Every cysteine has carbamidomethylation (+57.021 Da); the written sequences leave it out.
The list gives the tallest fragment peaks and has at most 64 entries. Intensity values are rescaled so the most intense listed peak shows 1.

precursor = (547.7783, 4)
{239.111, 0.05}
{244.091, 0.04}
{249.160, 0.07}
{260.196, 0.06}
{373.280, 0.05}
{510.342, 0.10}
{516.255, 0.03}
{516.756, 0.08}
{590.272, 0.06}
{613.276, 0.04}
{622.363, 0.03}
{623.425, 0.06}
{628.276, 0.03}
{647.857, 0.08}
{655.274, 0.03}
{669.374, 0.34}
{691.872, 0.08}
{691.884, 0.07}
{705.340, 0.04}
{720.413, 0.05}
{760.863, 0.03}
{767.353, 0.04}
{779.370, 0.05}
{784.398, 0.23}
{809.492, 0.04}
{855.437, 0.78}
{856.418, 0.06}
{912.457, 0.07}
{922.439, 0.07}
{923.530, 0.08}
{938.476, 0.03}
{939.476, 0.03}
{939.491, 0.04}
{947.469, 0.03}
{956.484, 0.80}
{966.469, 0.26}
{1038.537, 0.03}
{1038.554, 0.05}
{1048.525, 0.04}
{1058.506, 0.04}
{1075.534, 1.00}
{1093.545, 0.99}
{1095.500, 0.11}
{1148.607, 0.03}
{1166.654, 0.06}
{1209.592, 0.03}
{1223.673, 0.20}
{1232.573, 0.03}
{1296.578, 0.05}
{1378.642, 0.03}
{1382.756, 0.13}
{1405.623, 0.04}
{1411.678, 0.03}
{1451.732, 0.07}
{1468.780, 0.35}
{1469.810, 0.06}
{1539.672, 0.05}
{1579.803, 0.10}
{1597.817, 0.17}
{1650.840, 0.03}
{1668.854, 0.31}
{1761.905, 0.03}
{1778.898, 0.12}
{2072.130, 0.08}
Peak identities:
* 260.196 = y2 +LK
* 373.280 = y3 +L
* 510.342 = y4 +H
* 623.425 = y5 +I
* 809.492 = y7 +GE
* 923.530 = y8 +N
* 1038.554 = y9 +D
* 1166.654 = y10 +K
* 1223.673 = y11 +G
* 647.857 = y12(2+) +A
* 1468.780 = y14 +SS
* 1597.817 = y15 +E
* 1668.854 = y16 +A
* 956.484 = y18(2+) +DQ
* 1451.732 = y14-17
* 1579.803 = y15-18
* 1650.840 = y16-18
* 1778.898 = y17-18
* 947.469 = y18-18(2+)
* 249.160 = a2
Candidate peptides:
1. YLDQAESSAGKDNGEIHLLK, very high, 99%
Modifications: none; Error: +1.5 ppm; Explained intensity: 34%; Bond coverage: 14 of 19; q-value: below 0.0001; Protein: Tetratricopeptide repeat protein (D1632_02205, A0A3M7LGY9); Location: 97-116; Observed mass: 2187.084 Da; Residues whose order the peaks leave open: Y1-L2, D3-Q4, G14-E15, L19-K20

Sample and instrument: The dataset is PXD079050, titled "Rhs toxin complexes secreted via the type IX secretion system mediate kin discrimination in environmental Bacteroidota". Organism of origin: Chryseobacterium nematophagum. Sample details: material: culture supernatant (secreted proteins); time: overnight culture; extract: TCA precipitation. Protease used: trypsin. Spectra were acquired on timsTOF HT.